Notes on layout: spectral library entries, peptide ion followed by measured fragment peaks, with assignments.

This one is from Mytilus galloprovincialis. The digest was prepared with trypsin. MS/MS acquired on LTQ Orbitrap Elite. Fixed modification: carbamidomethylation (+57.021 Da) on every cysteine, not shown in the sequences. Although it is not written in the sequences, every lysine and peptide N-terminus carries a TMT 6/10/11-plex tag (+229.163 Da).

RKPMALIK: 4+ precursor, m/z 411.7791
136.076	85	?
222.157	48	?
230.171	387	cleaved tag
248.181	99	?
253.242	336	?
253.254	999	?
257.255	406	?
259.262	286	?
259.275	107	?
261.269	416	?
343.254	79	?
376.276	679	y1
386.272	50	b1
489.360	369	y2
506.318	157	?
602.444	101	y3
698.507	110	?
715.535	161	a2
726.503	368	b2-NH3
860.544	52	?
876.551	124	?
926.601	176	?
943.626	390	?
954.596	340	b4-NH3
971.612	316	?
997.637	194	?
1014.656	669	?
1025.633	303	b5-NH3
1042.655	395	b5
1075.679	63	?
1078.688	96	?
1110.720	61	?
1127.742	427	a6
1138.719	75	b6-NH3
1155.744	128	b6
1233.808	137	?
1286.847	66	?
1335.859	69	?
1488.979	105	?
1644.095	67	precursor
Reliability: 0.90

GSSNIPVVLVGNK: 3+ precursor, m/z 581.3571
110.070	133	?
120.080	121	?
136.076	139	?
169.133	206	?
175.118	162	?
197.128	150	?
230.170	736	cleaved tag
248.180	270	?
251.247	664	?
253.241	553	?
253.254	471	?
255.248	626	?
255.260	444	?
257.255	365	?
259.262	323	?
259.275	295	?
261.268	352	?
315.259	82	?
343.255	208	?
376.276	171	y1
400.313	83	?
426.291	88	?
444.301	368	?
490.319	127	y2
506.317	83	?
547.303	141	a4
547.339	453	y3
553.366	198	?
575.298	999	b4
646.407	223	y4
660.388	330	a5
688.382	829	b5
759.488	98	y5
856.503	107	a7
884.507	279	b7
1315.625	116	?
1447.586	115	?
1478.284	84	?
1642.253	101	?
1694.743	93	?
Reliability: 0.99

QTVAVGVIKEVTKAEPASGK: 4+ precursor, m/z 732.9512
110.071	58	?
120.081	38	?
132.141	37	?
173.150	57	?
186.153	44	?
188.160	44	?
230.170	679	cleaved tag
248.180	115	?
253.242	642	?
253.254	999	?
255.248	638	?
257.255	607	?
259.261	421	?
259.274	239	?
261.268	710	?
330.233	68	a1
351.311	40	?
358.229	123	b1
376.275	117	y1
433.297	46	y2
459.277	90	b2
520.329	89	y3
558.344	92	b3
584.395	53	?
591.366	52	y4
629.382	121	b4
688.418	323	y5
728.450	79	b5
785.470	110	b6
817.459	52	y6
855.540	36	?
884.540	97	b7
888.494	37	y7
925.897	68	?
997.622	32	b8
1245.737	33	?
1310.764	113	?
1691.792	32	?
2613.511	140	?
2698.620	57	?
Reliability: 0.99

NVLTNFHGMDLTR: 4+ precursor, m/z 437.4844
110.071	977	Imm-H
120.081	392	Imm-F
141.102	132	?
152.070	66	?
169.097	107	?
175.119	218	y1
186.124	319	y3-H2O++
201.124	62	?
230.171	262	cleaved tag
248.180	999	?
253.241	234	?
253.254	329	?
255.248	239	?
257.255	191	?
259.140	149	y2-NH3
259.261	157	?
259.274	155	?
276.166	168	y2
303.222	82	?
304.095	134	int. GMD
315.177	71	?
359.212	69	?
388.239	79	?
389.251	199	y3
444.304	97	?
504.277	201	y4
535.306	80	?
558.343	107	?
564.335	77	?
592.326	73	?
635.318	97	y5
677.416	85	?
692.339	675	y6
702.326	64	?
737.402	68	?
829.396	163	y7
897.369	205	?
1111.241	77	?
1493.730	62	?
1700.372	78	?
Reliability: 0.99

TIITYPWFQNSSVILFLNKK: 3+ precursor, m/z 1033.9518
120.082	344	Imm-F
136.076	428	Imm-Y
230.172	593	cleaved tag
253.243	525	?
253.256	932	?
255.250	949	?
255.263	366	?
256.146	421	int. PW-CO
257.256	463	?
257.269	291	?
259.264	344	?
261.270	541	?
284.141	270	int. PW
331.220	266	b1
376.279	206	y1
416.309	224	a2
444.305	303	b2
557.390	586	b3
614.412	173	?
640.425	357	b4-H2O
658.437	938	b4
733.536	279	y2
793.504	178	a5
803.489	291	b5-H2O
821.502	999	b5
960.662	228	y4
1104.634	200	b7
1107.728	232	y5
1202.420	167	?
1220.813	315	y6
1309.398	169	?
1333.884	279	y7
1461.719	187	?
1475.305	173	?
1546.468	172	?
1552.494	182	?
1670.277	209	?
1693.407	184	?
1804.033	209	?
1935.019	212	?
Reliability: 0.99